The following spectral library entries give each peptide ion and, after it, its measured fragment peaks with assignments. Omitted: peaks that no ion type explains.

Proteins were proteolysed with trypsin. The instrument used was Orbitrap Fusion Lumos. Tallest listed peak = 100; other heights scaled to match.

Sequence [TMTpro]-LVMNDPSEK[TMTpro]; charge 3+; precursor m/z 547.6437
305.214 47 tag ion
382.727 28 y4++
390.303 32 a1
418.298 100 b1
451.320 100 y1
517.366 80 b2
580.362 29 y2
648.406 35 b3
667.392 60 y3
746.442 10 y4-H2O
762.450 18 b4
764.449 24 y4
860.454 8 b5-NH3
877.477 47 b5
Confidence: 99%

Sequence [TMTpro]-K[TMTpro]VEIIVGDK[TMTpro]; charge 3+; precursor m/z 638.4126
305.214 16 tag ion
369.261 20 b1++
418.795 20 b2++
451.319 51 y1
483.316 100 b3++
539.858 90 b4++
566.347 14 y2
596.400 72 b5++
623.367 80 y3
645.934 32 b6++
674.446 7 b7++
722.435 64 y4
731.959 17 b8++
737.516 9 b1
835.518 31 y5
948.603 13 y6
965.627 13 b3
1077.637 12 y7
1078.718 13 b4
1176.710 11 y8
1191.792 15 b5
1290.865 11 b6
1347.879 4 b7
1462.910 4 b8
Confidence: 99%

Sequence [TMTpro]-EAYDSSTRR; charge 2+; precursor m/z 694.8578
175.119 75 y1
331.219 8 y2
434.256 17 b1
505.292 9 b2
588.322 9 y5-H2O
589.308 19 y5-NH3
606.332 36 y5
607.803 42 b8++
685.851 83 parent-H2O++
686.346 100 parent-NH3++
783.383 55 b4
1214.585 40 b8
Confidence: 95%

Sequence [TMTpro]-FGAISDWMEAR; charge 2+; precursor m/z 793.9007
159.091 15 imm(W)
175.119 14 y1
229.129 4 y2-NH3
246.155 32 y2
261.090 2 internal ME
305.214 15 tag ion
375.197 3 y3
389.144 5 internal SDW
424.286 7 a1
452.281 15 b1
506.239 4 y4
509.305 11 b2
552.345 4 a3
580.340 10 b3
675.292 5 y5-NH3
692.317 100 y5
693.422 11 b4
780.452 4 b5
784.889 2 parent-H2O++
790.324 2 y6-NH3
807.348 4 y6
894.374 6 y7
895.482 47 b6
1007.454 5 y8
1078.493 6 y9
1081.559 7 b7
1135.518 22 y10
1212.598 3 b8
1341.647 6 b9
Confidence: 99%

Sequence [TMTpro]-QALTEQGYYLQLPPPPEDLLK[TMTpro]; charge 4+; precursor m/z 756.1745
136.075 37 imm(Y)
183.149 8 internal LP-CO
211.143 9 internal LP
227.102 4 internal PE
242.149 7 internal LQ
258.108 4 internal EQ
305.214 7 tag ion
327.133 3 internal YY
342.128 5 internal PED
359.155 3 internal TEQ
384.155 5 internal GYY
405.211 10 internal YLQ
433.273 17 b1
439.182 13 internal PPED
451.319 100 y1
504.308 25 b2
558.334 58 y7++
564.403 43 y2
606.860 35 y8++
617.392 37 b3
633.287 27 internal PPPPED
655.387 58 y9++
677.488 10 y3
700.431 8 b4-H2O
718.442 23 b4
792.514 9 y4
829.477 9 b5-H2O
847.483 17 b5
975.544 17 b6
1018.606 16 y6
1032.559 38 b7
1115.657 20 y7
1167.637 7 a8
1195.624 23 b8
1212.713 9 y8
1309.761 8 y9
1358.687 8 b9
1471.776 5 b10
Confidence: 99%